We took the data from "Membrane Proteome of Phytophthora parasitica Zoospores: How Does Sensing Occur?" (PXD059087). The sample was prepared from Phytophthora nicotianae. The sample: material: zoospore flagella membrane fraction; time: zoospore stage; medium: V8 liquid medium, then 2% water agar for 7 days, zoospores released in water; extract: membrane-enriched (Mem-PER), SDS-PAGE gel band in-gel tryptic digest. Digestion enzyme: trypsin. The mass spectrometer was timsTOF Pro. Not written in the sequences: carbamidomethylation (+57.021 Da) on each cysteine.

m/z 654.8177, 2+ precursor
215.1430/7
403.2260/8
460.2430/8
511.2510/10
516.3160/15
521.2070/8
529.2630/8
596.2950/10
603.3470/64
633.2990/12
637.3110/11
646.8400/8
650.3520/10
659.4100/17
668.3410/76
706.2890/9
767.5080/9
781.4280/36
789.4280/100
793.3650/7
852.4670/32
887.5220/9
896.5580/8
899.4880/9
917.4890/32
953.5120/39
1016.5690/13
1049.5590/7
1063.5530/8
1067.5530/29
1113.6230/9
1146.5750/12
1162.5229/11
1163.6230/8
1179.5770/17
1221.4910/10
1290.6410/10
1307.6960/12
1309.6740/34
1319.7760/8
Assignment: EDFQWSLIDR
Confidence: 99%
Mods: none | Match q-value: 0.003
Identified fragments: 789.4280 [y6], 603.3470 [y5], 917.4890 [y7], 1179.5770 [y9], 516.3160 [y4], 899.4880 [y7-H2O], 706.2890 [b5], 403.2260 [y3]